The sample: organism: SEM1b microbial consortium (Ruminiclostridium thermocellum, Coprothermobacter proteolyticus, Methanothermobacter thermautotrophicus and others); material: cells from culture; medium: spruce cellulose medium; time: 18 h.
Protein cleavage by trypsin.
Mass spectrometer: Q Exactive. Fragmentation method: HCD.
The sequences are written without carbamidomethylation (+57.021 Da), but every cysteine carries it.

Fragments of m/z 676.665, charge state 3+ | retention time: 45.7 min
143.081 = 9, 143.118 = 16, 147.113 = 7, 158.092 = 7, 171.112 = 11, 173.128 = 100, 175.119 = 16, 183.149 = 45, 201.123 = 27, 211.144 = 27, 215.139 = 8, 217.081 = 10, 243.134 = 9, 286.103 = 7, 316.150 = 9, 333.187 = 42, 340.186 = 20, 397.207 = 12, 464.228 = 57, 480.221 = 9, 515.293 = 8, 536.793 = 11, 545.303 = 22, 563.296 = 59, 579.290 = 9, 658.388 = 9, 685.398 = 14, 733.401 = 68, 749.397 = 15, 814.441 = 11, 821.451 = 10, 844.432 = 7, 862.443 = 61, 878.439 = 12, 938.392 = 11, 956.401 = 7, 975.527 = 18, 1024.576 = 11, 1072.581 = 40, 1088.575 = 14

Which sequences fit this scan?
SIDTSM[Oxidation]GFTPLEGLVMGTR
Match confidence: near certain

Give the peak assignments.
internal-GL-CO	143.118
y1-NH3+	158.092
internal-GL	171.112
a2+	173.128
y1+	175.119
internal-PL-CO	183.149
b2+	201.123
internal-PL	211.144
internal-LE-CO	215.139
internal-DT	217.081
internal-LE	243.134
b3+	316.150
y3+	333.187
internal-PLE	340.186
internal-PLEG	397.207
y4+	464.228
y10++	536.793
y5+	563.296
y7+	733.401
y8-H2O+	844.432
y8+	862.443
b9-H2O+	938.392
b9+	956.401
y9+	975.527
y10+	1072.581